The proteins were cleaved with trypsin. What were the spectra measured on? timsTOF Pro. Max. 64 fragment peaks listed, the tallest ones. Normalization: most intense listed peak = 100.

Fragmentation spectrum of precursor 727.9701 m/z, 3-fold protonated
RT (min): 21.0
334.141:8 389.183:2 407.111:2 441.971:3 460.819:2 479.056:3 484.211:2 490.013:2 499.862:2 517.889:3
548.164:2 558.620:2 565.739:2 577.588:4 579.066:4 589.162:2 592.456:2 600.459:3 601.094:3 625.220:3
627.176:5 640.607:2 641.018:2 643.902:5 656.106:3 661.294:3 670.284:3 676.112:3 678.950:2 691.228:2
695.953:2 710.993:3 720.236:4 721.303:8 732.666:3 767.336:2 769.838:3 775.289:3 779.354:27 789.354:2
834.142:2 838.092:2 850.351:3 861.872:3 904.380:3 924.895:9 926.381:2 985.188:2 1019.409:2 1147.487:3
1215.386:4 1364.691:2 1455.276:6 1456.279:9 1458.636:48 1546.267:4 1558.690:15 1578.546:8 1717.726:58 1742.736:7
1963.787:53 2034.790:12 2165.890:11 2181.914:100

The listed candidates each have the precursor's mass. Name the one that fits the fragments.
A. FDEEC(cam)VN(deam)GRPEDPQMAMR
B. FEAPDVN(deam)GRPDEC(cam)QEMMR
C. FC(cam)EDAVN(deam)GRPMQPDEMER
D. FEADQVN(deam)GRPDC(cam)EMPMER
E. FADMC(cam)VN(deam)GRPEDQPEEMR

The answer is E. Count the b and y ions that match: 0 for A, 0 for B, 2 for C, 0 for D and 11 for E.

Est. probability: 0.90
Assignments: y5 (661.294); y6 (789.354); y7 (904.380); y9^2 (565.739); y12 (1458.636); y13^2 (779.354); y14 (1717.726); y15^2 (924.895); y16 (1963.787); y17^3 (678.950); b3 (334.141); b5 (625.220); y12-NH3^2 (721.303); y14-H2O^2 (850.351)